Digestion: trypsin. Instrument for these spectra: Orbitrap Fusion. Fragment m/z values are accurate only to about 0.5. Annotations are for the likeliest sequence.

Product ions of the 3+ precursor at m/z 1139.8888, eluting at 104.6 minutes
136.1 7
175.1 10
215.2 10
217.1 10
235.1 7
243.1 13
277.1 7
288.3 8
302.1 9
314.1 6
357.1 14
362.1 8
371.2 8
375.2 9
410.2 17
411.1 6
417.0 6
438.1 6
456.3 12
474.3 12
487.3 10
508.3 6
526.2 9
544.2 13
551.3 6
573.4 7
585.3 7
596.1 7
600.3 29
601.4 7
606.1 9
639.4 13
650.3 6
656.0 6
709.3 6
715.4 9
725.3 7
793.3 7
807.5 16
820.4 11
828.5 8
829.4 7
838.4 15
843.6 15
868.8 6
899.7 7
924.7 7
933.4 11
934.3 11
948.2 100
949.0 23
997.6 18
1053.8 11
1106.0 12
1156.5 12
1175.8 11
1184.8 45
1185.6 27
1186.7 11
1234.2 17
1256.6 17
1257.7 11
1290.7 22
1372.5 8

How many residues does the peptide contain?
32 residues.

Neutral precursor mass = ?
The m/z less the proton mass (1.00728), all multiplied by 3, is 3416.645 Da.

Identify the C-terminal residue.
Arginine (R)

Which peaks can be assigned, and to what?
{"y1 +R": 175.1, "y5": 487.3, "y6 +L": 600.3, "y7 +D": 715.4, "y8 +L": 828.5, "y11 +DEI": 1185.6, "y12 +A": 1256.6, "y15(2+) +GYH": 807.5, "y17(2+) +LA": 899.7, "y18(2+) +P": 948.2, "y19(2+) +V": 997.6, "y21(2+) +SE": 1106.0, "y22(2+) +T": 1156.5, "y23(2+) +G": 1184.8, "y24(2+) +V": 1234.2, "y25(2+) +L": 1290.7, "y26(2+) +Y": 1372.5, "b2 +LE": 243.1, "b3 +A": 314.1, "b5 +DD": 544.2, "b7 +MY": 838.4, "y23-H2O(2+)": 1175.8, "b5-H2O": 526.2, "b8-H2O": 933.4, "a2": 215.2, "Y immonium": 136.1, "y6 M+1": 601.4, "y11 M+1": 1186.7, "y12 M+1": 1257.7}

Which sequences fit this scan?
LEADDMYLVGTSEVPLAGYHADEILDLSAGPR
Confidence in the match: 0.99
Competing matches: none close

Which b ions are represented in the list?
b2, b3, b5 and b7.